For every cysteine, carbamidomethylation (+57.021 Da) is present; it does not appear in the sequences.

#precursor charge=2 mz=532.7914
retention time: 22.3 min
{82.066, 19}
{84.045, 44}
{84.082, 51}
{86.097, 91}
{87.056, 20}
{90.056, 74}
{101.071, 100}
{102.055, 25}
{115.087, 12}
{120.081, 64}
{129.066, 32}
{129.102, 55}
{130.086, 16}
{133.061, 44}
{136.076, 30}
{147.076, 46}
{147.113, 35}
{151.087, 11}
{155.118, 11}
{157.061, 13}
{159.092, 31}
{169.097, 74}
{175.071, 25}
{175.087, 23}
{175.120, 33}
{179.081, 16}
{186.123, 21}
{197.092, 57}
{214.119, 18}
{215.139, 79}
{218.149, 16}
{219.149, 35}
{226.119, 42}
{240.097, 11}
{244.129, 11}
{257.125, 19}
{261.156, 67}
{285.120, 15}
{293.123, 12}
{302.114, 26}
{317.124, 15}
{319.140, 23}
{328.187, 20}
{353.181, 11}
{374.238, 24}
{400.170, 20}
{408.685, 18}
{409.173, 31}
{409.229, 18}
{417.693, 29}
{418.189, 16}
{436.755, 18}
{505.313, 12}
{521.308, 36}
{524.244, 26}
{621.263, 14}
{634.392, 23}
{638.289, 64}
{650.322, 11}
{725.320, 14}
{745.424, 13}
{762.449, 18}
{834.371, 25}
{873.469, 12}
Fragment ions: 101.07 -> imm. Q, 86.10 -> imm. L/I, 261.16 -> y2, 120.08 -> imm. F, 129.10 -> y1-H2O, 84.08 -> imm. K-NH3, 147.08 -> a2, 84.05 -> imm. Q-NH3, 521.31 -> y4, 147.11 -> y1, 175.07 -> b2, 374.24 -> y3, 634.39 -> y5, 87.06 -> imm. N, 762.45 -> y6, 130.09 -> y1-NH3, 285.12 -> b3-H2O, 745.42 -> y6-NH3, 157.06 -> b2-H2O, 244.13 -> y2-NH3
Putative peptide: SSQQIFLNK, 99%
Modified residues: none
Precursor error: +1.9 ppm
Bond coverage: 7 of 8
Protein's organism: Myxococcus xanthus
Precursor neutral mass: 1063.568 Da

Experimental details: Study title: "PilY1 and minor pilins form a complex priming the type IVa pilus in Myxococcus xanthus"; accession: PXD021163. Material from Myxococcus xanthus DK 1622 was analysed. Conditions of this sample: strain: DK1622 derivative. The digesting enzyme was trypsin. What were the spectra measured on? Q Exactive.